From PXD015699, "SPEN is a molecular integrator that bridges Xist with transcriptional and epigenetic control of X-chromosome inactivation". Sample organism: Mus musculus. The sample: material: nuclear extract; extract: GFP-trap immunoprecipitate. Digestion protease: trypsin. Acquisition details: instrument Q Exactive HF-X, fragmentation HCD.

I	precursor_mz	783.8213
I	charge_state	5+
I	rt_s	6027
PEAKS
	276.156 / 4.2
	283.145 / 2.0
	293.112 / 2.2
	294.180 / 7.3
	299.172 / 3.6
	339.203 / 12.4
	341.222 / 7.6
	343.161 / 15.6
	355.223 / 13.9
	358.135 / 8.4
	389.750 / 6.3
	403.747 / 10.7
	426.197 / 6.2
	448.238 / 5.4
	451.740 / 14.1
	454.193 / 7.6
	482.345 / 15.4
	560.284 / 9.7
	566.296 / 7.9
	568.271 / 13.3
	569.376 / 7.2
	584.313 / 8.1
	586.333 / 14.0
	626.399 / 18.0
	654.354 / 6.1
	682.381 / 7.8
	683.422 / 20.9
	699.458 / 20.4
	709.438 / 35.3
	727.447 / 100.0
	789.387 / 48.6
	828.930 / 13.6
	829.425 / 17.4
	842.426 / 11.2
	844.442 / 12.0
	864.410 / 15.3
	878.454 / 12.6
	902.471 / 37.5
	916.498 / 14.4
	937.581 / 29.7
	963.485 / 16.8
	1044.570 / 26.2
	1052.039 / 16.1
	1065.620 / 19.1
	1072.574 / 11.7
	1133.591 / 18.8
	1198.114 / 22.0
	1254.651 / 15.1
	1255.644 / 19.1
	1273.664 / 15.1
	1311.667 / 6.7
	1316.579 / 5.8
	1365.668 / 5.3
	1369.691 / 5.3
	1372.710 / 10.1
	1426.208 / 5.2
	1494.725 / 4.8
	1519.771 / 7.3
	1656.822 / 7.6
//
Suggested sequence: RVLISGTPIQNDLLEYFSLVHFVNSGILGTAHEFK [0.99]
Modifications: none | Theoretical neutral mass: 3914.0731 Da | Error: -0.8 ppm | Bond coverage: 19 of 34 | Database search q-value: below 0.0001 | Species: Mus musculus | Order not fixed by the main ion series: R1-I4, P8-I9, Q10-L13, F17-L19, N24-S25, G26-I27, G29-A31, H32-E33, F34-K35
Peak assignments:
294.180 y(2)
560.284 y(4)
789.387 y(7)
902.471 y(8)
451.740 y(8) 2+
1072.574 y(10)
1273.664 y(12)
1372.710 y(13)
1519.771 y(14)
1656.822 y(15)
828.930 y(15) 2+
878.454 y(16) 2+
1052.039 y(19) 2+
1133.591 y(20) 2+
1198.114 y(21) 2+
1254.651 y(22) 2+
482.345 b(4)
569.376 b(5)
626.399 b(6)
727.447 b(7)
937.581 b(9)
1255.644 y(12)-H2O
709.438 b(7)-H2O
355.223 b(7)-H2O 2+
403.747 b(8)-H2O 2+
293.112 int(EY)
339.203 int(PIQ)
343.161 int(NDL)
358.135 int(QND)
568.271 int(PIQND)
829.425 y(15) 2+ isotope